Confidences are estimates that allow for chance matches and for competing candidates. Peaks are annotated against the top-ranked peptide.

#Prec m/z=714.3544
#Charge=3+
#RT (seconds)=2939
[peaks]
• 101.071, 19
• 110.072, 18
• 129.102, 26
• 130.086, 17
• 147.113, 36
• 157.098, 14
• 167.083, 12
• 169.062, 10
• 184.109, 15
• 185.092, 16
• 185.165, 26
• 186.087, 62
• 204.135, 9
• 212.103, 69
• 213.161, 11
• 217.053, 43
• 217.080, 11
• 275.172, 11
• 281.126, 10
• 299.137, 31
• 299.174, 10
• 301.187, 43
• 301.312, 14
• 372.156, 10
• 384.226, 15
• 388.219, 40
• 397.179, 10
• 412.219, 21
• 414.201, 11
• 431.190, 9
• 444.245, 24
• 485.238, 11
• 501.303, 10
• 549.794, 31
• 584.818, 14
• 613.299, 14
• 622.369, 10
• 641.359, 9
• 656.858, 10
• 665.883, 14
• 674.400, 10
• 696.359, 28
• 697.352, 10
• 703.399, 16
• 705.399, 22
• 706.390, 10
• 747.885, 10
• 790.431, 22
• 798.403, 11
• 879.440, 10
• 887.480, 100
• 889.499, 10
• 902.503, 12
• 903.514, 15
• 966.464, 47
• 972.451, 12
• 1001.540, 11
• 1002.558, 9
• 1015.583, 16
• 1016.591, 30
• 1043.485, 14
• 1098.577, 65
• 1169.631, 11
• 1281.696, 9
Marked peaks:
147.113	y1
204.135	y2
301.187	y3
388.219	y4
501.303	y5
703.399	y7
790.431	y8
887.480	y9
444.245	y9++
1001.540	y10
1098.577	y11
549.794	y11++
1169.631	y12
186.087	b2
299.174	b3
414.201	b4
485.238	b5
613.299	b6
972.451	b10
1043.485	b11
129.102	y1-H2O
130.086	y1-NH3
169.062	b2-NH3
397.179	b4-NH3
157.098	internal PS-CO
167.083	internal PS-H2O
184.109	internal PN-CO
185.092	internal PS
212.103	internal PN
281.126	internal NPS-H2O
299.137	internal NPS
101.071	Q immonium
Suggested sequence: ANIDAQSGSQAPNPSTTISPGK [99%]
PTMs: none; Theoretical neutral mass: 2140.0396 Da; Mass error: +0.8 ppm; Explained intensity: 61%; Cleavages seen: 16 of 21; Protein's organism: Mus musculus; Neutral mass: 2140.041 Da

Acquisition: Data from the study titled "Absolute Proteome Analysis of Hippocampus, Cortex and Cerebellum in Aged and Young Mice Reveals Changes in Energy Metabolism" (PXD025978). In terms of species, the sample is from Mus musculus. Sample details: strain: C57BL/10J; extract: SDS lysate, MED FASP LysC and trypsin digest. Peptides were produced with trypsin as the protease. Which instrument and fragmentation? Q Exactive HF and HCD.